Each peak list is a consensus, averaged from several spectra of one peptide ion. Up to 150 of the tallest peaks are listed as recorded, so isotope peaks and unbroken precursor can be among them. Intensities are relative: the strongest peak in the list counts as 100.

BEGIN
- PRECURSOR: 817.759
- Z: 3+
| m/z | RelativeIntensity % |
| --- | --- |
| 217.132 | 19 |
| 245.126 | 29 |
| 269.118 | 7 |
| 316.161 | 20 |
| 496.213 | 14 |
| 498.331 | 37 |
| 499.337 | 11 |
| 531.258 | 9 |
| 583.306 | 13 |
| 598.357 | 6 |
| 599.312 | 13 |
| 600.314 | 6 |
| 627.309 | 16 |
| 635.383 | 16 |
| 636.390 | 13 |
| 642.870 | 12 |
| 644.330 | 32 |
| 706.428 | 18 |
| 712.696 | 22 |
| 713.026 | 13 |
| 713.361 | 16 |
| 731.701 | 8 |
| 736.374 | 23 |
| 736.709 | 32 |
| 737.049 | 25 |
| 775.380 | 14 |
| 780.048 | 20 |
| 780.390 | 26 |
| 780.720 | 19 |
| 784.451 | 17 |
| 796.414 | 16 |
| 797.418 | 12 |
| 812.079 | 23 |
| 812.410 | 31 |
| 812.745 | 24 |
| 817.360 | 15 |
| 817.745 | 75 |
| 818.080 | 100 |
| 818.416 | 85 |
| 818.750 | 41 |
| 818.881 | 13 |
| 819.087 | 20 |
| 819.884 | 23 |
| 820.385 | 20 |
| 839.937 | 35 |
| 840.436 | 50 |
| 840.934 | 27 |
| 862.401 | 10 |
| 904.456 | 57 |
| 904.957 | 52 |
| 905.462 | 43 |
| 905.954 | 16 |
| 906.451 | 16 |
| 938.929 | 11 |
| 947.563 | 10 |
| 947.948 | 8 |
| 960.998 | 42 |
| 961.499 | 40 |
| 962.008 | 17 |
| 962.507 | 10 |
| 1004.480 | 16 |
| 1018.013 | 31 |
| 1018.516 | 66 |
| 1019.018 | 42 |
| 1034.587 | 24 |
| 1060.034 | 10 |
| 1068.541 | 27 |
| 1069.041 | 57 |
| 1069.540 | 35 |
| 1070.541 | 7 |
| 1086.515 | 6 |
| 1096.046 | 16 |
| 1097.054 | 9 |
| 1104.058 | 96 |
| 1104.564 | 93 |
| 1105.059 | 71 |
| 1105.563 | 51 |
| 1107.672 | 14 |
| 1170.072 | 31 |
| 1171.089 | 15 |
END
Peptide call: IMATNLESC(cam)FHLSQLAHPLLR
Conf.: very high
Mods: carbamidomethylation on C9
Monoisotopic mass: 2450.2563 Da
Explained intensity: 84%
Ions assigned: y4 at 498.33, y5 at 635.38, y6 at 706.43, y8 at 947.56, y9 at 1034.59, y11^2 at 642.87, y13^2 at 796.41, y14^2 at 839.94, y15^2 at 904.46, y16^2 at 961.00, y17^2 at 1018.01, y18^2 at 1068.54, y18^3 at 712.70, y19^2 at 1104.06, y19^3 at 736.37, y20^3 at 780.05, b2 at 245.13, b3 at 316.16, b5 at 531.26, b6 at 644.33, y18-NH3^2 at 1060.03, b6-NH3 at 627.31, a2 at 217.13, precursor-NH3^3 at 812.08, precursor^3 at 817.75, y4 13C at 499.34, y5 13C at 636.39, y18^3 13C at 713.03, y18^3 13C2 at 713.36, y19^3 13C at 736.71, y19^3 13C2 at 737.05, y20^3 13C at 780.39, y20^3 13C2 at 780.72, precursor-NH3^3 13C at 812.41, precursor-NH3^3 13C2 at 812.75, precursor^3 13C at 818.08, precursor^3 13C2 at 818.42, precursor^3 13C3 at 818.75, y14^2 13C at 840.44, y14^2 13C2 at 840.93, y15^2 13C at 904.96, y15^2 13C2 at 905.46, y15^2 13C3 at 905.95, y16^2 13C at 961.50, y16^2 13C2 at 962.01, y16^2 13C3 at 962.51, y17^2 13C at 1018.52, y17^2 13C2 at 1019.02, y18^2 13C at 1069.04, y18^2 13C2 at 1069.54, y19^2 13C at 1104.56, y19^2 13C2 at 1105.06, y19^2 13C3 at 1105.56

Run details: Biological source: Zea mays. Fragmentation by CID.